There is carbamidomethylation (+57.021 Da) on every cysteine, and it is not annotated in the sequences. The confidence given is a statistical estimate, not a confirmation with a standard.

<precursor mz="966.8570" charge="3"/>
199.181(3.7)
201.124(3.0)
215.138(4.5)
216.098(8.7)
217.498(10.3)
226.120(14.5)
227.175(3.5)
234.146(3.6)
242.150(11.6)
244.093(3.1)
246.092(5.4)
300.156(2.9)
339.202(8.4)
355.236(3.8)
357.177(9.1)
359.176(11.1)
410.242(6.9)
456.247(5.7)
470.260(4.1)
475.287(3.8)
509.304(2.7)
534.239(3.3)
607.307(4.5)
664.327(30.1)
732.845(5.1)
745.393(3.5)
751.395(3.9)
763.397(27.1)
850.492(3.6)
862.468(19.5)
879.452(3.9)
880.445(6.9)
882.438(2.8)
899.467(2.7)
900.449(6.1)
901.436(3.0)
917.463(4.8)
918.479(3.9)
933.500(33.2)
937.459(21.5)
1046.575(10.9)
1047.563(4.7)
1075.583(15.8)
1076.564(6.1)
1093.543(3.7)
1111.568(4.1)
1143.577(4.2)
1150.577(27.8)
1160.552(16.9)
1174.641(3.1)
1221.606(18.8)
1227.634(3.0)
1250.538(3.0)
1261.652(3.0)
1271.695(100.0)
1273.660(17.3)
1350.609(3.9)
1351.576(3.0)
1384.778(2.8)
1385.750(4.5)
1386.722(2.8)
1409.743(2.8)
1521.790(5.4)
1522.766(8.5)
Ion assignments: 607.307 (y6), 664.327 (y7), 763.397 (y8), 862.468 (y9), 933.500 (y10), 1046.575 (y11), 1174.641 (y12), 1271.695 (y13), 1384.778 (y14), 242.150 (b2), 357.177 (b3), 456.247 (b4), 917.463 (b8), 1160.552 (b11), 1273.660 (b12), 1386.722 (b13), 745.393 (y8-H2O), 899.467 (b8-H2O), 900.449 (b8-NH3), 199.181 (int. II-CO), 201.124 (int. TV), 216.098 (int. NT), 226.120 (int. PQ), 227.175 (int. II), 244.093 (int. QD), 300.156 (int. ADI), 339.202 (int. QLP), 355.236 (int. IIQ), 410.242 (int. PQIA), 470.260 (int. DIIQ)
Suggested sequence: LQDVFNTVGADIIQLPQIAVVGTQSSGK (0.99)
PTMs: none; Calculated monoisotopic mass: 2897.5498 Da; Organism: Danio rerio; Measured neutral mass: 2897.549 Da; Residues the ladder does not order: L1-Q2, F5-V8, G9-D11, T23-K28

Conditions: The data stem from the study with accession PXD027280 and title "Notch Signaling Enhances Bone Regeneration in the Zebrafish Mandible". Origin (species): Danio rerio. Conditions of this sample: material: regenerating mandible tissue. The protease used was trypsin. Acquisition was done on Q Exactive HF. Fragment m/z values are singly charged equivalents where a charge could be assigned, and as recorded otherwise.